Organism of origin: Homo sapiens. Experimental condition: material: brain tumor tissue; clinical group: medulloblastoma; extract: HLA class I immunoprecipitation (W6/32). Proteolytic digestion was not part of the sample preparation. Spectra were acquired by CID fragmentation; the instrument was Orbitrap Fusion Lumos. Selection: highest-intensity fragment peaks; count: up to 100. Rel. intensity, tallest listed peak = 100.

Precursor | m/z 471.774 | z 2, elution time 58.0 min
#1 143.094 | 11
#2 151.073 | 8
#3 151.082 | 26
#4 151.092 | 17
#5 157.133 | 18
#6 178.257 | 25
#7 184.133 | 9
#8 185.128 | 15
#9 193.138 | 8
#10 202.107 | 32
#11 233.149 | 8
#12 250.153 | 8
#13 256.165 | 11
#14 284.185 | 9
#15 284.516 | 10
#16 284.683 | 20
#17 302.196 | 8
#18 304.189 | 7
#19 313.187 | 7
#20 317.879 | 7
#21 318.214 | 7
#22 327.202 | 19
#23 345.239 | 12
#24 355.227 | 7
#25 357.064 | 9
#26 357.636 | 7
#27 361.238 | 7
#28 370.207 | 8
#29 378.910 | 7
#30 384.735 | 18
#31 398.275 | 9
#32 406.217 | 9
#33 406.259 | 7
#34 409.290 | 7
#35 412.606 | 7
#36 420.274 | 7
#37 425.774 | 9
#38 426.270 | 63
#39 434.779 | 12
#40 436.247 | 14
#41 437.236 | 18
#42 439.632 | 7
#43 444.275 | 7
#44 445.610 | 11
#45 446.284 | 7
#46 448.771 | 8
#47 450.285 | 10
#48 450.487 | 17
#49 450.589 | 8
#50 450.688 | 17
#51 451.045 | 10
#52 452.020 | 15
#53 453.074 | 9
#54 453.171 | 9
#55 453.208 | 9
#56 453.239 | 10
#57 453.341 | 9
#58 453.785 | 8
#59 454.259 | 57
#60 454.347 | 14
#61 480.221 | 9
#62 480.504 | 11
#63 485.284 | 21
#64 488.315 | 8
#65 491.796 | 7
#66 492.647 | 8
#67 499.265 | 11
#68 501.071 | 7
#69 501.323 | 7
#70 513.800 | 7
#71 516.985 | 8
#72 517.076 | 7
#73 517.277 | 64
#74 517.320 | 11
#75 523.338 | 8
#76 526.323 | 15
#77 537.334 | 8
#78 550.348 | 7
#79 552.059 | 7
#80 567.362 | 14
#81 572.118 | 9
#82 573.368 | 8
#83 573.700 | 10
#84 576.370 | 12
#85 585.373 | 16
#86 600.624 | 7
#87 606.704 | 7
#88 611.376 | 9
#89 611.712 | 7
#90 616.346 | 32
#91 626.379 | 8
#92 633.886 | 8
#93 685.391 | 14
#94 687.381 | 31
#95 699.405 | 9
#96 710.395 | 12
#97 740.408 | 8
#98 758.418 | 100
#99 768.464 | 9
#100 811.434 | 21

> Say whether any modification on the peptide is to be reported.
No reportable modification.

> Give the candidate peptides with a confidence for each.
  AIAAVFHTL (almost certain)

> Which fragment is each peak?
a2	157.13
b2	185.13
y2	233.15
b3	256.17
b4	327.20
y3	370.21
a5	398.28
b5	426.27
y4-18	499.27
y4	517.28
y5	616.35
y6	687.38
b7	710.40
y7-18	740.41
y7	758.42

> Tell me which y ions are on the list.
y2, y3, y4, y5, y6 and y7.

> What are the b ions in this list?
b2, b3, b4, b5 and b7.

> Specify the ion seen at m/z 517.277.
m/z: 517.277 | Ion: y4 | Description: the last 4 residues (FHTL), charge 1+

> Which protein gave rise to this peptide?
Mineralization regulator ANKH (ANKH, Q9HCJ1), residues 95 to 103.